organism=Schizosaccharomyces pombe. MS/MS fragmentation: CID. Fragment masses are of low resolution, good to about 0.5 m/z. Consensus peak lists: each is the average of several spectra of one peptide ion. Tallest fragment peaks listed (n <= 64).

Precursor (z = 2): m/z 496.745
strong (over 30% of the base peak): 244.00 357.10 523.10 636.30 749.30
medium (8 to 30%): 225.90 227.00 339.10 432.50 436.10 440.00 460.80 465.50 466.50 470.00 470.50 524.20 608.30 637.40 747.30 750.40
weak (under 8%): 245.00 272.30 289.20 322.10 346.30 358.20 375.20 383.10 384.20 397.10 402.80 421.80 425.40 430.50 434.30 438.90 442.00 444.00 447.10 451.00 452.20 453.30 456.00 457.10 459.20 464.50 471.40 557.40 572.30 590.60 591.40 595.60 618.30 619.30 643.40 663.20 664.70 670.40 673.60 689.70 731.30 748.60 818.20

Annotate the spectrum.
y2 +NR (289.20); y3 +M[+15.9949] (436.10); y4 +S (523.10); y5 +L (636.30); y6 +L (749.30); b2 +DQ (244.00); b3 +L (357.10); b7 (818.20); y5-H2O (618.30); y6-H2O (731.30); b2-H2O (225.90); b3-H2O (339.10); b4-H2O (452.20); b3 isotope (358.20); y4 isotope (524.20); y5 isotope (637.40); y6 isotope (750.40)

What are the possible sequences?
DQLLSM[+15.9949]NR, 99%

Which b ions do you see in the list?
b2, b3 and b7.